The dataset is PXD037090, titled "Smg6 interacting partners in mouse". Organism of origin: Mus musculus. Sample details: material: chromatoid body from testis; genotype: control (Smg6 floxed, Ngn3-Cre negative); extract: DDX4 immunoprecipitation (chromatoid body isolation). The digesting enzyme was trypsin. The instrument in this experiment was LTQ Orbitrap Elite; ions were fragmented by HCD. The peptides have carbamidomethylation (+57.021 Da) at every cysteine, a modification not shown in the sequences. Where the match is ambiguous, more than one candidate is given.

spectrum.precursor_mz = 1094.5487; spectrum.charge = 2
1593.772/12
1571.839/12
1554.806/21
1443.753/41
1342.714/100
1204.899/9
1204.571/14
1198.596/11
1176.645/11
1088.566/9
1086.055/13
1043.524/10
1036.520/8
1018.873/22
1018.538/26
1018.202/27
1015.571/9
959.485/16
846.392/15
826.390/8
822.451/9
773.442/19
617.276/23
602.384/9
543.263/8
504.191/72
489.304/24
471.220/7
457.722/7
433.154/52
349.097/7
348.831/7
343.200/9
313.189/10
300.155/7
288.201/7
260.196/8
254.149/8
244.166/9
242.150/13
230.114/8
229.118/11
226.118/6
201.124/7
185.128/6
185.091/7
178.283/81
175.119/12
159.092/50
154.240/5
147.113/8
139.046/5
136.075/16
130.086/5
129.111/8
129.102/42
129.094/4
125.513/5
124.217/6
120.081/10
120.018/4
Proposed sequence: DMWALQTPTELEGNITQIK - high, 99%
Formula: C96H154N24O32S
Error: -2.4 ppm
Intensity explained: 57%
Source protein: Intraflagellar transport protein 140 homolog (Ift140, E9PY46)
Residues the ladder does not order: D1-W3, P8-E10, L11-E12, G13-N14, T16-Q17
Annotated peaks:
129.102 y1-H2O
130.086 y1-NH3
147.113 y1
159.092 W immonium
185.128 internal AL
230.114 internal QT
242.150 internal LQ
260.196 y2
300.155 internal TPT
313.189 internal ALQ
343.200 internal LQT
433.154 b3
489.304 y4
504.191 b4
602.384 y5
617.276 b5
773.442 y7
846.392 b7
1015.571 y9
1086.055 prec-NH3^2+
1342.714 y12
1443.753 y13
1554.806 y14-NH3
1571.839 y14